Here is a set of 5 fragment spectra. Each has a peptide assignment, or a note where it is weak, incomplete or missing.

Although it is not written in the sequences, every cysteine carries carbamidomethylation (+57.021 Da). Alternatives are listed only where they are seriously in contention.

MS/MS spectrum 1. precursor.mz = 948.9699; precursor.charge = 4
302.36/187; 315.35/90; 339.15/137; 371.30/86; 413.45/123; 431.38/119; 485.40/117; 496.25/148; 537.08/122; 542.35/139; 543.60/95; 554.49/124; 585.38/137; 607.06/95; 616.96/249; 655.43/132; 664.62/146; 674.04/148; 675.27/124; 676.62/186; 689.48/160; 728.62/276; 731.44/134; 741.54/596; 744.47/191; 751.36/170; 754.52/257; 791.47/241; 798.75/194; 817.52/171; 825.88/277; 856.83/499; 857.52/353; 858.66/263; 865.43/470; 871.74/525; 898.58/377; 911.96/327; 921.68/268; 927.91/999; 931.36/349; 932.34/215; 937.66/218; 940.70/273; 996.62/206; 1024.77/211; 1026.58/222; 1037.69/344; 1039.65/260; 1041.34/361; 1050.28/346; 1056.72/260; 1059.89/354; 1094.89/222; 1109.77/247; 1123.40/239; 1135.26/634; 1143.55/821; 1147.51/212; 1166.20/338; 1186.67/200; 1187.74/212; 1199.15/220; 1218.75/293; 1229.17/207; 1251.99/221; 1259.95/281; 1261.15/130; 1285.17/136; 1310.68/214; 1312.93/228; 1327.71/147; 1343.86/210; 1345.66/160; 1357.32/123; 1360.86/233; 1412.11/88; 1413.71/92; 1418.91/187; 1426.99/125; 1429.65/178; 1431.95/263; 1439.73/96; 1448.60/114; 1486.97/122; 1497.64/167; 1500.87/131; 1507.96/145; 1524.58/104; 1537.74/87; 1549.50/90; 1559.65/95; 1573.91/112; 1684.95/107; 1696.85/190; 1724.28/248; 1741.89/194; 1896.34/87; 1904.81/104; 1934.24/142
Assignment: VGGIGTGGGM(+15.99)IQGLGYLLSQITDYKQLTDMAQYGDR (less likely); VGGIGTGGGMIQGLGYLLSQITDYKQLTDM(+15.99)AQYGDR (less likely)
Localization is not certain.
Measured neutral mass: 3791.850 Da
Identified fragments, assuming the first:
b19-H2O 2+ 865.43
y23 3+ or b11-H2O 898.58
y19 2+ 1123.40
b26 2+ 1312.93
b12-H2O 1026.58
a14 1186.67
b7 542.35
y10 2+ 585.38
b6 485.40

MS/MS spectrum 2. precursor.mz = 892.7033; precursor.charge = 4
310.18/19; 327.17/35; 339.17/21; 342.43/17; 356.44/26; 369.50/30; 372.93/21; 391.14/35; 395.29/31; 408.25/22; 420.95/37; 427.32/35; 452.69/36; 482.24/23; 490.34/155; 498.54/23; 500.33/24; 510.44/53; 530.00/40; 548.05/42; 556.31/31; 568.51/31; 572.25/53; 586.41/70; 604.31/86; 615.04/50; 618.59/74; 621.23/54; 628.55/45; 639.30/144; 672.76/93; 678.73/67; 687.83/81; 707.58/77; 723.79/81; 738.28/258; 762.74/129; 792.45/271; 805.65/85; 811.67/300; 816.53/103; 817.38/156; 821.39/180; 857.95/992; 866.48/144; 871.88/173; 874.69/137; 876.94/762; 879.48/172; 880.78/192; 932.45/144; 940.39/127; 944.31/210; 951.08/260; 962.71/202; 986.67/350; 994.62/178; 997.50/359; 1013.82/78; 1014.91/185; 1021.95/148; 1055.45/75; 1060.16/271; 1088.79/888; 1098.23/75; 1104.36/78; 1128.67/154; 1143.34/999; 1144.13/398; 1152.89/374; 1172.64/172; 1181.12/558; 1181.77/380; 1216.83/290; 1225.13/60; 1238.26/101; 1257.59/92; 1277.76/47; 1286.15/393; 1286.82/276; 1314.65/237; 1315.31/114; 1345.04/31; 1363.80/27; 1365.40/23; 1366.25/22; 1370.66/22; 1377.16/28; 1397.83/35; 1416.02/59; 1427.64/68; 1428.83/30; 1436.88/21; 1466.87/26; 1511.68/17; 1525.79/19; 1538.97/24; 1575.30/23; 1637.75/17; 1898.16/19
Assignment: HTDGVEVTTGPLGQGFAMSVGLALAEDHLAGKFNK (almost certain)
Calculated monoisotopic mass: 3566.7828 Da | Bonds covered: 16 of 34 | Measured neutral mass: 3566.784 Da
Identified fragments:
y25 3+ 857.95
y21 2+ 1088.79
y26 3+ 876.94
y23 2+ 1181.12
y25 2+ 1286.15
y22 2+ 1152.89
b10 997.50
y19 2+ 986.67
y15 2+ 792.45
y20 2+ 1060.16
y18 2+ 951.08
b7 738.28
y26 2+ 1314.65
y28 3+ 944.31
b8-H2O 821.39
b21 2+ 1021.95
b6 639.30
b9 940.39
b12 2+ 604.31
y13 2+ 707.58
y28 2+ 1416.02
b6-H2O 621.23
b11 2+ 548.05
y3-NH3 391.14
a5 482.24
y27 2+ 1365.40
y3 408.25

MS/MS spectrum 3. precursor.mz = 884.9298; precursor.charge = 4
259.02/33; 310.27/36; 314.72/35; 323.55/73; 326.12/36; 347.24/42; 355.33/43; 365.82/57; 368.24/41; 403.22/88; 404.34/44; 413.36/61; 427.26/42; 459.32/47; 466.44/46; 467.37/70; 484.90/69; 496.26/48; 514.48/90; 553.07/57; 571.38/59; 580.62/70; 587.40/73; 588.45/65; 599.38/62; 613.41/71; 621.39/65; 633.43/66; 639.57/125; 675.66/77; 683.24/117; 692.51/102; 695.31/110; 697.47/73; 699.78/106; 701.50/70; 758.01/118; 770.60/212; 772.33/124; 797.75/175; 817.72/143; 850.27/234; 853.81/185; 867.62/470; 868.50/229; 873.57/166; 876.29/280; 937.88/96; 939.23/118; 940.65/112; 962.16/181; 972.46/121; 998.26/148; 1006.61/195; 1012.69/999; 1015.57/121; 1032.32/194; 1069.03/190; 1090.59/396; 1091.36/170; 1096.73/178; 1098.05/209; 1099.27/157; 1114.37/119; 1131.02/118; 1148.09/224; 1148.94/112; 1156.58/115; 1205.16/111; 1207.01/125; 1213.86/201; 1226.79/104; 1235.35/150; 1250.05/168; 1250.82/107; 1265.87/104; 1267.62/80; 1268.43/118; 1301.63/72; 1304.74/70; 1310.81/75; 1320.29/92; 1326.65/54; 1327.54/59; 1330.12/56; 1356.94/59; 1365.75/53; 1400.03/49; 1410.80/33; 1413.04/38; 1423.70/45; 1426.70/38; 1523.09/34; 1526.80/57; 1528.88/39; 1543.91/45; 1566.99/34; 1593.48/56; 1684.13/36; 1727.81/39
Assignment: GITEADASINWALGLMNEGSQIIDNTTNLFGDR (highly likely)
Calculated monoisotopic mass: 3535.6889 Da | Bonds covered: 7 of 32 | Measured neutral mass: 3535.690 Da
Identified fragments:
y18 2+ 1012.69
y20 2+ 1098.05
y14 2+ 797.75
b10 or b19 2+ 972.46
b6 587.40
y11 2+ 633.43
y3 347.24
y31 2+ 1684.13

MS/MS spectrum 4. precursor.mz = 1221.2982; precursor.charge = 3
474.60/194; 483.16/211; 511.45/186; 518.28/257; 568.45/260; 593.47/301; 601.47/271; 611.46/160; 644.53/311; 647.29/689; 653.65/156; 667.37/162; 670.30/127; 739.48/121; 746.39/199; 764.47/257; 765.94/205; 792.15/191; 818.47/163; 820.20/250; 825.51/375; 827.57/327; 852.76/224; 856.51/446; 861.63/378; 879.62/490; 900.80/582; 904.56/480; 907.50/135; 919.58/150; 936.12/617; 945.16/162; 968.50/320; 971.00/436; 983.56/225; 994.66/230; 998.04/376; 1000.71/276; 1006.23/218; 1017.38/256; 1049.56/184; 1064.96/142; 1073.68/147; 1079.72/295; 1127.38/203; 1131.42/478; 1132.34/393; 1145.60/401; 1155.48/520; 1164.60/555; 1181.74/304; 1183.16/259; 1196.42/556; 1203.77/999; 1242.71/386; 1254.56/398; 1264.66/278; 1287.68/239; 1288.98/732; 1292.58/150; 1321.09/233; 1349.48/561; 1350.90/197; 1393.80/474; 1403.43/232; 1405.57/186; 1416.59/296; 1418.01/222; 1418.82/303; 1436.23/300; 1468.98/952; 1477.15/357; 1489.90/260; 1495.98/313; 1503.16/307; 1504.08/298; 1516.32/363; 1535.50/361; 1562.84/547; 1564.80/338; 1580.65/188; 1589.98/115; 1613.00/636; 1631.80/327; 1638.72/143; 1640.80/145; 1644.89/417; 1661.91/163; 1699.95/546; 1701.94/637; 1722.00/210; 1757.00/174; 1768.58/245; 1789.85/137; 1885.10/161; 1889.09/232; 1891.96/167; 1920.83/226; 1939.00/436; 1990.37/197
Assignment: NIVAAGLADQCEVQLAYAIGVAEPVSIAIDTFGTGK (about even)
Measured neutral mass: 3660.873 Da
Identified fragments:
b12 1242.71
b9 825.51
y28 2+ 1477.15
b15-H2O 1564.80
y13-H2O 1287.68
b26 2+ 1321.09
y17 1661.91
y13 2+ 653.65

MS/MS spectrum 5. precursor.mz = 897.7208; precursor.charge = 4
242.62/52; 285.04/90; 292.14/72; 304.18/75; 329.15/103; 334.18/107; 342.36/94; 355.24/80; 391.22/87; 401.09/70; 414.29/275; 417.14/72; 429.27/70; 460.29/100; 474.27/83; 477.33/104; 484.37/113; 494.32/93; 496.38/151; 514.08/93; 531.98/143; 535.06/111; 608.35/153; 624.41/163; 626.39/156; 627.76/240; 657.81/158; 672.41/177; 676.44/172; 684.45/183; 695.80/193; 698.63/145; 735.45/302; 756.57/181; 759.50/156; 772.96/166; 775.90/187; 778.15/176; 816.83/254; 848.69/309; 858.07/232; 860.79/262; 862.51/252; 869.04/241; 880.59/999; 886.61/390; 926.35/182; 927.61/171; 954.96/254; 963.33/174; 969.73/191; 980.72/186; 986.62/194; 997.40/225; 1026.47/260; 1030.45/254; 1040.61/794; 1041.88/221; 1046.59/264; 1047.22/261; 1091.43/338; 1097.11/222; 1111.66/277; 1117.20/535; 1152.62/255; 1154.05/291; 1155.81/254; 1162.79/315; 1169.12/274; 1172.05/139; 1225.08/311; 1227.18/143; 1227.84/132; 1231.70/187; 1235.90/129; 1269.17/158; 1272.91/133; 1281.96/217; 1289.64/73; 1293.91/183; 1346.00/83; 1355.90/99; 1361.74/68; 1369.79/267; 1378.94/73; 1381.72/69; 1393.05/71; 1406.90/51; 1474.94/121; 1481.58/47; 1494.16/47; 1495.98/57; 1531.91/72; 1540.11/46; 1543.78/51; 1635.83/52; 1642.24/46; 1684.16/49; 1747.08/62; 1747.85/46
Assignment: unknown
Measured neutral mass: 3586.854 Da

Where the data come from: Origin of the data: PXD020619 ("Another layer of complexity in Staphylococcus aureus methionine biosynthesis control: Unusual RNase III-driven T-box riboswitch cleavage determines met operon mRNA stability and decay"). The sample material stems from Staphylococcus aureus subsp. aureus str. Newman. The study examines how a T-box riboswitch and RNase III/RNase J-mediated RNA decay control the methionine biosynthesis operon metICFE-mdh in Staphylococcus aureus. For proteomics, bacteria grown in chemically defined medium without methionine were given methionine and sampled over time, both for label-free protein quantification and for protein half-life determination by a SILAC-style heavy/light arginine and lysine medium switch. Digestion of the proteins employed trypsin. Fragment tolerance: 0.5 m/z.